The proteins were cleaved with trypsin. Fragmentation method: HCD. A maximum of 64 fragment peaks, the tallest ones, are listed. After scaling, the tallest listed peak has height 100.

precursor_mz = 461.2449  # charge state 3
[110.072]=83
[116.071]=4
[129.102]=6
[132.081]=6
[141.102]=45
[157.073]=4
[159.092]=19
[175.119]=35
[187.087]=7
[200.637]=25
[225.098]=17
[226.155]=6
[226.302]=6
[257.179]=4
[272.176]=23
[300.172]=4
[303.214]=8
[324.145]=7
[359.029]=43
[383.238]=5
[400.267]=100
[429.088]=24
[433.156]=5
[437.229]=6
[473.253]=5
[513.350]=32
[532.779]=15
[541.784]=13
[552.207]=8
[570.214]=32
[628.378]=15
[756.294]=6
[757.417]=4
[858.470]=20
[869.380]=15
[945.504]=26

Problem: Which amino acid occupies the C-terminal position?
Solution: Arginine, written R.

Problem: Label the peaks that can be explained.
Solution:
y1 +R: 175.119
y2 +K: 303.214
y3 +P: 400.267
y3(2+): 200.637
y4 +I: 513.350
y4(2+): 257.179
y5 +D: 628.378
y6 +E: 757.417
y7 +T: 858.470
y8 +S: 945.504
y8(2+): 473.253
y9(2+) +H: 541.784
b2 +LW: 300.172
b3 +H: 437.229
b7: 869.380
y3-NH3: 383.238
y9-H2O(2+): 532.779
a2: 272.176
int. HS: 225.098
int. PK: 226.155
int. WH: 324.145
int. STED: 433.156
immonium H: 110.072
immonium W: 159.092

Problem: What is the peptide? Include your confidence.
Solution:
1. LWHSTEDIPKR, probability 99%

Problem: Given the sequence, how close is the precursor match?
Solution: From the calculated m/z, 461.2456, an error of -1.5 ppm follows.